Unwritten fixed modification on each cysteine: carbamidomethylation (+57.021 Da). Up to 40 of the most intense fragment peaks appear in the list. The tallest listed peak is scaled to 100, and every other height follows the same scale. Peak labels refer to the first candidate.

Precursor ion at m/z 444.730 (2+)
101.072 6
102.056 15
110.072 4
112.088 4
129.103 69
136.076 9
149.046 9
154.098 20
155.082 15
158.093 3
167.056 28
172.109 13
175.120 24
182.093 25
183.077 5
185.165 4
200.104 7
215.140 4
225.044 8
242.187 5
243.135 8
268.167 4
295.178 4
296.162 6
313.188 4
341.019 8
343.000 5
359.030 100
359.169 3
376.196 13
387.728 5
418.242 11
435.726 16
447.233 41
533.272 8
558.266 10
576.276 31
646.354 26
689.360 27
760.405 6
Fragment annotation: a1 (101.072), immonium E (102.056), immonium R-NH3 (112.088), y1-NH3 (158.093), a2 (172.109), y1 (175.120), b2-H2O (182.093), b2-NH3 (183.077), b2 (200.104), b3-H2O (295.178), b3-NH3 (296.162), b3 (313.188), y3-NH3 (359.169), y3 (376.196), p-H2O++ (435.726), y4 (447.233), y5-H2O (558.266), y5 (576.276), y6 (689.360), y7 (760.405)
Best match: QALEASNR
Confidence in the match: almost certain, 99%
Modifications: none; Calculated monoisotopic mass: 887.4461 Da; Cleavages seen: 6 of 7; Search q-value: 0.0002; Protein's organism: Homo sapiens; Measured neutral mass: 887.445 Da; Stretches of unproven order: S6-N7

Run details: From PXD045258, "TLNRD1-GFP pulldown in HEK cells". Source species: Homo sapiens. Sample details: strain: HEK293T; material: cell lysate; genotype: transient expression of GFP; treatment: GFP bait (control); medium: DMEM with 10% fetal bovine serum; extract: GFP-Trap pulldown. The protein sample was treated with trypsin for digestion. The instrument in this experiment was Orbitrap Fusion Lumos; ions were fragmented by HCD.